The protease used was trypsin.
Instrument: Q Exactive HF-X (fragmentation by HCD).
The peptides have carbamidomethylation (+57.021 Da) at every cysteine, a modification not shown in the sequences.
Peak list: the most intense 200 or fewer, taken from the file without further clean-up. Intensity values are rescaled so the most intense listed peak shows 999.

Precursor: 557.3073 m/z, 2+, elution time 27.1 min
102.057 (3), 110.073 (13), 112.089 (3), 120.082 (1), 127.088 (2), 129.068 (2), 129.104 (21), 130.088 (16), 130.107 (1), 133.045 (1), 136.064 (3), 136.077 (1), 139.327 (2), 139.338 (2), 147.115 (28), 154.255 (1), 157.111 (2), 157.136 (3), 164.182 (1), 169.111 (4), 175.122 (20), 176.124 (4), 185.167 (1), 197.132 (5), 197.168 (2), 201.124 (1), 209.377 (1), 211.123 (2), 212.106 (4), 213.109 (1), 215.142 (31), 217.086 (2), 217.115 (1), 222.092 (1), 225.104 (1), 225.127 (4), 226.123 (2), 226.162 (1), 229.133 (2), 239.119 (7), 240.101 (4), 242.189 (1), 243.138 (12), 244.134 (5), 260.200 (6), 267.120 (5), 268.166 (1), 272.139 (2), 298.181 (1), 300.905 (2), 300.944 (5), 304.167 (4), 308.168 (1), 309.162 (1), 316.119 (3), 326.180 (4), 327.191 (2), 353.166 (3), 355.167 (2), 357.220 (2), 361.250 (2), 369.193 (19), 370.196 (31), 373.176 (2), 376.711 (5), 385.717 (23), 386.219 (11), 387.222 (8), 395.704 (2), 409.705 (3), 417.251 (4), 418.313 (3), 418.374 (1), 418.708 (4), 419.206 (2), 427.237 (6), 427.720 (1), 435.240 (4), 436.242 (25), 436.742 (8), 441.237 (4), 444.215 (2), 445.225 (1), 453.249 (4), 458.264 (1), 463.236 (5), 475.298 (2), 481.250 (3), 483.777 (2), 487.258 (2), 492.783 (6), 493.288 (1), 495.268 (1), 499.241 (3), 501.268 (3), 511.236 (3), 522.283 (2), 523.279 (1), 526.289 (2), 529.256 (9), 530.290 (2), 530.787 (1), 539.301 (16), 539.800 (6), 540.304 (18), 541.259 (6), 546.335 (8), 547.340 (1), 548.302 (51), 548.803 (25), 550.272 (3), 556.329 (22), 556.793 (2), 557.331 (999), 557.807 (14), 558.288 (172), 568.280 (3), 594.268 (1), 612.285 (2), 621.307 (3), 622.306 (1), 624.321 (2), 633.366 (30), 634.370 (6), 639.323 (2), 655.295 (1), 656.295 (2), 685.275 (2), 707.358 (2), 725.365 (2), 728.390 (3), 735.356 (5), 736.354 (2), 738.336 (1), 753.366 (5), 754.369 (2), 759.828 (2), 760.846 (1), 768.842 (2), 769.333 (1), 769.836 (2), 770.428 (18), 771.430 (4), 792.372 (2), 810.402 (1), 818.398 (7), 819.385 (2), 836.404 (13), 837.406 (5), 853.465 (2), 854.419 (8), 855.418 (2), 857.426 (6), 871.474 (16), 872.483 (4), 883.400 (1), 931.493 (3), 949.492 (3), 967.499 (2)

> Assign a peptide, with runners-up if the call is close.
ELTHSANTLK (99%)

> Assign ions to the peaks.
* 102.057 = a1
* 110.073 = imm H
* 129.104 = y1-H2O
* 130.088 = y1-NH3
* 130.107 = y1-H2O isotope
* 147.115 = y1
* 211.123 = int TH-CO
* 215.142 = a2
* 225.104 = int HS
* 225.127 = b2-H2O
* 239.119 = int TH
* 242.189 = y2-H2O
* 243.138 = b2
* 260.200 = y2
* 361.250 = y3
* 376.711 = y7-H2O++
* 385.717 = y7++
* 386.219 = y7++ isotope
* 418.708 = b8-H2O++
* 419.206 = b8-H2O++ isotope
* 427.237 = y8-H2O++
* 436.242 = y8++
* 436.742 = y8++ isotope
* 458.264 = y4-NH3
* 463.236 = b4-H2O
* 475.298 = y4
* 481.250 = b4
* 483.777 = y9-H2O++
* 492.783 = y9++
* 493.288 = y9++ isotope
* 546.335 = y5
* 547.340 = y5 isotope
* 548.302 = precursor-H2O++
* 548.803 = precursor-H2O++ isotope
* 550.272 = b5-H2O
* 568.280 = b5
* 621.307 = b6-H2O
* 622.306 = b6-H2O isotope
* 633.366 = y6
* 634.370 = y6 isotope
* 639.323 = b6
* 725.365 = a7
* 735.356 = b7-H2O
* 736.354 = b7-H2O isotope
* 753.366 = b7
* 754.369 = b7 isotope
* 770.428 = y7
* 771.430 = y7 isotope
* 836.404 = b8-H2O
* 837.406 = b8-H2O isotope
* 853.465 = y8-H2O
* 854.419 = b8
* 855.418 = b8 isotope
* 871.474 = y8
* 872.483 = y8 isotope
* 949.492 = b9-H2O
* 967.499 = b9

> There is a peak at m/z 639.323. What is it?
The ion b6 gives the peak at m/z 639.323; it corresponds to the first 6 residues (ELTHSA), charge 1+.

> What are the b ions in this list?
b2, b4, b5, b6, b7, b8 and b9.